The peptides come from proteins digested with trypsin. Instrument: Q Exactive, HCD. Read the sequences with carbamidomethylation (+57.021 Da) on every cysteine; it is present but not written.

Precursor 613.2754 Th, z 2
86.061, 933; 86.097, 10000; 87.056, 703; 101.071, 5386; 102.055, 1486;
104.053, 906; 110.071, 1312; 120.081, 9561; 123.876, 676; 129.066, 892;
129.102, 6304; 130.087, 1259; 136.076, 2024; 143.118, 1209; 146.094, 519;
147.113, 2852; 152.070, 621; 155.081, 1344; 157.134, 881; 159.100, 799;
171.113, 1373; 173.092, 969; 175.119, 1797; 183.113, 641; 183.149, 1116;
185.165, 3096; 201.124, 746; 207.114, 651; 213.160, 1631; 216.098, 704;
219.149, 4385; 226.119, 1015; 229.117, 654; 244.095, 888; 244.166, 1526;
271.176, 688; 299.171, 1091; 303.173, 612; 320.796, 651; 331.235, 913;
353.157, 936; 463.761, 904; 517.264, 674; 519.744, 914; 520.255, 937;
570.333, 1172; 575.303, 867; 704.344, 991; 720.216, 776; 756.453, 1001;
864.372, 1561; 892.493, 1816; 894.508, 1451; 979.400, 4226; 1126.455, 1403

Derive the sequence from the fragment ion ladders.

The precursor ion (m/z 613.2754, charge 2+) has a neutral mass of 1224.536 Da.

For the y series, read from the C-terminus and start from water plus a proton (19.018):
y1 147.113: +128.095 = K
y3 331.235: +184.122 = a gap that may be A + L/I (this step gives no order)
y5 575.303: +244.068 = a gap that may be D + E (this step gives no order)
y6 704.344: +129.041 = E
y7 864.372: +160.028 = C(+57.02)
y8 979.400: +115.028 = D
y9 1126.455: +147.055 = F
Last y -> MH+ (whole peptide): 99.09 = V

From these steps alone: VFDCE[gap 244.068][gap 184.122]K.

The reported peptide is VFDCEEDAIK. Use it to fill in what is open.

- ED: calculated 244.070, observed 244.068
- AI: calculated 184.121, observed 184.122
Calculated mass 1224.533 Da; observed 1224.536 Da.

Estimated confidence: confident, 99%
Peak annotations: [(86.097, "imm L/I"), (102.055, "imm E"), (120.081, "imm F"), (129.102, "y1-18"), (130.087, "y1-17"), (147.113, "y1"), (219.149, "a2"), (331.235, "y3"), (575.303, "y5"), (704.344, "y6"), (864.372, "y7"), (979.400, "y8"), (1126.455, "y9")]